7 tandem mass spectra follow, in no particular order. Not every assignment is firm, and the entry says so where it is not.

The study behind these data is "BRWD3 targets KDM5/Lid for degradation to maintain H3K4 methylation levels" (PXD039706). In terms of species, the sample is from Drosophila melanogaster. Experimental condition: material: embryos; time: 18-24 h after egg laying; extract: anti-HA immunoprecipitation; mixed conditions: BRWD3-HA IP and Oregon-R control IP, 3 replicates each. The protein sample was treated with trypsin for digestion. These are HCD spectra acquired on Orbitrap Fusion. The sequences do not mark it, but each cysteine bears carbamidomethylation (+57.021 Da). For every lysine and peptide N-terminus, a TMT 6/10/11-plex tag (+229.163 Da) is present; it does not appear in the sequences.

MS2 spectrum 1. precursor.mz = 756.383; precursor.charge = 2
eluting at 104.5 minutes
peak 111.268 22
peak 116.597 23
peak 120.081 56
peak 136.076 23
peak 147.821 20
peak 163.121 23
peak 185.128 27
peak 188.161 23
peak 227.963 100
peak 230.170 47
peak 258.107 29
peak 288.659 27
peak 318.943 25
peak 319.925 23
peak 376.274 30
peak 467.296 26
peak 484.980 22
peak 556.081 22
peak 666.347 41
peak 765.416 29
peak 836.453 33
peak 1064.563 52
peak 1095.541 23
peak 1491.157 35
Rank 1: unidentified

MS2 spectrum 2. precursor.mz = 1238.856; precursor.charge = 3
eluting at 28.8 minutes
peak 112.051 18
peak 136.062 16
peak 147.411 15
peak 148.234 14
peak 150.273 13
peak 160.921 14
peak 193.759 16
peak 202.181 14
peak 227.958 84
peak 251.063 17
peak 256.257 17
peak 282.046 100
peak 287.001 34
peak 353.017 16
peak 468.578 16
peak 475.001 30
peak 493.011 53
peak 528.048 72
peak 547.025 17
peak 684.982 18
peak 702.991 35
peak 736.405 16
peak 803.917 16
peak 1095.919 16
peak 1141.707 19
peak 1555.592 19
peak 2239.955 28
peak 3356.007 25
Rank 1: unidentified

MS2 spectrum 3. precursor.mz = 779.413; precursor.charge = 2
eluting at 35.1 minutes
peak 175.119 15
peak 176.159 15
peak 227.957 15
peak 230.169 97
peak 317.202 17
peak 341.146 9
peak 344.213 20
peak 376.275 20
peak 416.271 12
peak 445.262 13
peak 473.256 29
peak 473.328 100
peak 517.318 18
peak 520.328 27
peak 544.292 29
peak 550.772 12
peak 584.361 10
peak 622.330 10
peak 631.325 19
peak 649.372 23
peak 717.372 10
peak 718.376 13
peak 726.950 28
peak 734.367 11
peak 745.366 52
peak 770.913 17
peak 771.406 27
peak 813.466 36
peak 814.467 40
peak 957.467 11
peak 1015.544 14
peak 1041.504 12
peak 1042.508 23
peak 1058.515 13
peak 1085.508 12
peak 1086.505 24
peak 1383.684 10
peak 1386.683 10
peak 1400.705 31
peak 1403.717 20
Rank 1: NEASNPNEPK
Est. probability: 85%
Bond coverage: 7 of 9
Residues the ladder does not order: P6-E8
Peak labels:
peak 175.119 15 unknown
peak 176.159 15 unknown
peak 227.957 15 unknown
peak 230.169 97 cleaved tag
peak 317.202 17 unknown
peak 341.146 9 internal PNE
peak 344.213 20 b1
peak 376.275 20 y1
peak 416.271 12 unknown
peak 445.262 13 a2
peak 473.256 29 b2
peak 473.328 100 y2
peak 517.318 18 unknown
peak 520.328 27 unknown
peak 544.292 29 b3
peak 550.772 12 unknown
peak 584.361 10 y3-H2O
peak 622.330 10 unknown
peak 631.325 19 b4
peak 649.372 23 unknown
peak 717.372 10 a5
peak 718.376 13 unknown
peak 726.950 28 unknown
peak 734.367 11 unknown
peak 745.366 52 b5
peak 770.913 17 unknown
peak 771.406 27 unknown
peak 813.466 36 y5
peak 814.467 40 unknown
peak 957.467 11 unknown
peak 1015.544 14 unknown
peak 1041.504 12 unknown
peak 1042.508 23 unknown
peak 1058.515 13 unknown
peak 1085.508 12 b8
peak 1086.505 24 unknown
peak 1383.684 10 unknown
peak 1386.683 10 unknown
peak 1400.705 31 unknown
peak 1403.717 20 unknown

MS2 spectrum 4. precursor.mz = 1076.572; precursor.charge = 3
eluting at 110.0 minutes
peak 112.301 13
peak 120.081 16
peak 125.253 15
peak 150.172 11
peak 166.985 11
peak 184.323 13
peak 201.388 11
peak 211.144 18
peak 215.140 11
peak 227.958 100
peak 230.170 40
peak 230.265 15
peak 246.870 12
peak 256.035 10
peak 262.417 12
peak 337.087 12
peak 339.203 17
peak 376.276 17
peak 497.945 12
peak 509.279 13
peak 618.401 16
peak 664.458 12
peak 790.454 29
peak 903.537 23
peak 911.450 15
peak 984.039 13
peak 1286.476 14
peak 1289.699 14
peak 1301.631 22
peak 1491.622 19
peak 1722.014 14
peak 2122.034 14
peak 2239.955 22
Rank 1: TLSYGCIYNWPLQISEGLLGDEIK
Est. probability: 90%
Bond coverage: 7 of 23
Taxon: Drosophila melanogaster
Residues the ladder does not order: T1-C6, I7-N9, W10-I14, S15-L18, G20-D21, E22-I23
Peak labels:
peak 112.301 13 unknown
peak 120.081 16 unknown
peak 125.253 15 unknown
peak 150.172 11 unknown
peak 166.985 11 unknown
peak 184.323 13 unknown
peak 201.388 11 unknown
peak 211.144 18 unknown
peak 215.140 11 unknown
peak 227.958 100 unknown
peak 230.170 40 cleaved tag
peak 230.265 15 unknown
peak 246.870 12 unknown
peak 256.035 10 unknown
peak 262.417 12 unknown
peak 337.087 12 unknown
peak 339.203 17 internal PLQ
peak 376.276 17 y1
peak 497.945 12 unknown
peak 509.279 13 unknown
peak 618.401 16 y3
peak 664.458 12 unknown
peak 790.454 29 y5
peak 903.537 23 y6
peak 911.450 15 b6
peak 984.039 13 unknown
peak 1286.476 14 unknown
peak 1289.699 14 y10
peak 1301.631 22 b9
peak 1491.622 19 unknown
peak 1722.014 14 unknown
peak 2122.034 14 unknown
peak 2239.955 22 unknown

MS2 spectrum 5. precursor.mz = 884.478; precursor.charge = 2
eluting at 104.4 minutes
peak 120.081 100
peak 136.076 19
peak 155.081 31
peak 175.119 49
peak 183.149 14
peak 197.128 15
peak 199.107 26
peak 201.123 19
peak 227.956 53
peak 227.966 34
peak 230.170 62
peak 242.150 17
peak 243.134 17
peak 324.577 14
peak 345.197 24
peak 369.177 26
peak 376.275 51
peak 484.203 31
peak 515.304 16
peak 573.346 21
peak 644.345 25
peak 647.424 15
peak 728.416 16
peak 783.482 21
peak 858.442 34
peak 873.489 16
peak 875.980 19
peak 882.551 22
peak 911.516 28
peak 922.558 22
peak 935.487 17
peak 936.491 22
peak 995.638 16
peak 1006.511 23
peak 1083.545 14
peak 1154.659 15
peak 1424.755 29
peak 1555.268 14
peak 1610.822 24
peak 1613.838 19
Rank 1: DGIEVDFINTFLR
Est. probability: 75%
Peak labels:
peak 120.081 100 F immonium
peak 136.076 19 unknown
peak 155.081 31 unknown
peak 175.119 49 y1
peak 183.149 14 unknown
peak 197.128 15 unknown
peak 199.107 26 unknown
peak 201.123 19 unknown
peak 227.956 53 unknown
peak 227.966 34 unknown
peak 230.170 62 cleaved tag
peak 242.150 17 unknown
peak 243.134 17 unknown
peak 324.577 14 unknown
peak 345.197 24 b1
peak 369.177 26 unknown
peak 376.275 51 unknown
peak 484.203 31 unknown
peak 515.304 16 b3
peak 573.346 21 unknown
peak 644.345 25 b4
peak 647.424 15 unknown
peak 728.416 16 unknown
peak 783.482 21 unknown
peak 858.442 34 b6
peak 873.489 16 unknown
peak 875.980 19 unknown
peak 882.551 22 unknown
peak 911.516 28 unknown
peak 922.558 22 unknown
peak 935.487 17 unknown
peak 936.491 22 unknown
peak 995.638 16 unknown
peak 1006.511 23 unknown
peak 1083.545 14 unknown
peak 1154.659 15 unknown
peak 1424.755 29 unknown
peak 1555.268 14 unknown
peak 1610.822 24 unknown
peak 1613.838 19 unknown

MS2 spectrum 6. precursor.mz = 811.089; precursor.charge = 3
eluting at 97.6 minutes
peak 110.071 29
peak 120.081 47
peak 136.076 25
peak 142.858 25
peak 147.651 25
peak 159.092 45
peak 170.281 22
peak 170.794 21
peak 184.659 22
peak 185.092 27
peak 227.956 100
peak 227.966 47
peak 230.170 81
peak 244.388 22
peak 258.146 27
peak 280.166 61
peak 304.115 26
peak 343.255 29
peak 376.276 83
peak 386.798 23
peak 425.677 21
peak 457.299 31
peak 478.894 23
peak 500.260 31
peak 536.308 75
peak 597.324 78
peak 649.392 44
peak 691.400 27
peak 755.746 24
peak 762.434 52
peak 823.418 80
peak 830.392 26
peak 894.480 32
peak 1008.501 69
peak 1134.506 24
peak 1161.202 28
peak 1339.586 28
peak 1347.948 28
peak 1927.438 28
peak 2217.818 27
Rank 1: LNFSAMDPSLAVCFLCK
Est. probability: 98%
Bond coverage: 8 of 16
Taxon: Drosophila melanogaster
Residues the ladder does not order: F3-S4, M6-D7, P8-F14
Peak labels:
peak 110.071 29 unknown
peak 120.081 47 F immonium
peak 136.076 25 unknown
peak 142.858 25 unknown
peak 147.651 25 unknown
peak 159.092 45 unknown
peak 170.281 22 unknown
peak 170.794 21 unknown
peak 184.659 22 unknown
peak 185.092 27 unknown
peak 227.956 100 unknown
peak 227.966 47 unknown
peak 230.170 81 cleaved tag
peak 244.388 22 unknown
peak 258.146 27 unknown
peak 280.166 61 unknown
peak 304.115 26 unknown
peak 343.255 29 b1
peak 376.276 83 y1
peak 386.798 23 unknown
peak 425.677 21 unknown
peak 457.299 31 b2
peak 478.894 23 unknown
peak 500.260 31 unknown
peak 536.308 75 y2
peak 597.324 78 unknown
peak 649.392 44 y3
peak 691.400 27 b4
peak 755.746 24 unknown
peak 762.434 52 b5
peak 823.418 80 unknown
peak 830.392 26 unknown
peak 894.480 32 unknown
peak 1008.501 69 b7
peak 1134.506 24 unknown
peak 1161.202 28 unknown
peak 1339.586 28 unknown
peak 1347.948 28 unknown
peak 1927.438 28 unknown
peak 2217.818 27 unknown

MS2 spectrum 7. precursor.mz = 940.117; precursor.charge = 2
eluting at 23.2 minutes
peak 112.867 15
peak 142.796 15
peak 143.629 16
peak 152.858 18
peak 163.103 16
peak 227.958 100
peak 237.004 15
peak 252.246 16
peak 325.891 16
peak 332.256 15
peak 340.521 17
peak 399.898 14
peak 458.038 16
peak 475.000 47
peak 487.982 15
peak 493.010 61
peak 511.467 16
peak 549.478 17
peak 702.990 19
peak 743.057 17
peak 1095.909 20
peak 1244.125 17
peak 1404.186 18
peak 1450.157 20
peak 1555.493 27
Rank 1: unknown